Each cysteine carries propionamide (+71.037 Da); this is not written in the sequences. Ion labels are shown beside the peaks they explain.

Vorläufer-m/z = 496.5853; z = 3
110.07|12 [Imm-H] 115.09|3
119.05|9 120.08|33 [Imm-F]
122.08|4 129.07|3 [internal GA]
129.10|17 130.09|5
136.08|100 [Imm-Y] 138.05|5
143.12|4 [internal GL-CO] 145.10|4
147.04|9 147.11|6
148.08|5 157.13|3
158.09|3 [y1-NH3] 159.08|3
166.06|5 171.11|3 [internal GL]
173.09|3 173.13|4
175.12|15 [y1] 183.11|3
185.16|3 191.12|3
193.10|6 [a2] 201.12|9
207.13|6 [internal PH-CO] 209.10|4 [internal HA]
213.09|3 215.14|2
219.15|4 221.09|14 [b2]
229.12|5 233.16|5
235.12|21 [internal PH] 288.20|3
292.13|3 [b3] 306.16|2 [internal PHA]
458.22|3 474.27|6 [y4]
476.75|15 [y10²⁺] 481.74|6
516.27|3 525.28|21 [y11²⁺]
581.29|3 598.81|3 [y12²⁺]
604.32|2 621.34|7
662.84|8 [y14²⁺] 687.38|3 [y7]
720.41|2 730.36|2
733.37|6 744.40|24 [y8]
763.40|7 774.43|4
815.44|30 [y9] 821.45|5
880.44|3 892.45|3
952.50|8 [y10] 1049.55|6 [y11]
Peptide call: YGAFPHAGGGVGLER
Confidence in the match: 99%
Modifications: none
Error: +1.6 ppm
Bond coverage: 10 of 14
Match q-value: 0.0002
Precursor neutral mass: 1486.734 Da
Order not fixed by the main ion series: G9-V11, G12-E14

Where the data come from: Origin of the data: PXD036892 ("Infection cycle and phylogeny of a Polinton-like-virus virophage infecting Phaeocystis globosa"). Conditions of this sample: method: Q Exactive HF. enzyme=trypsin. Fragmentation mode: HCD.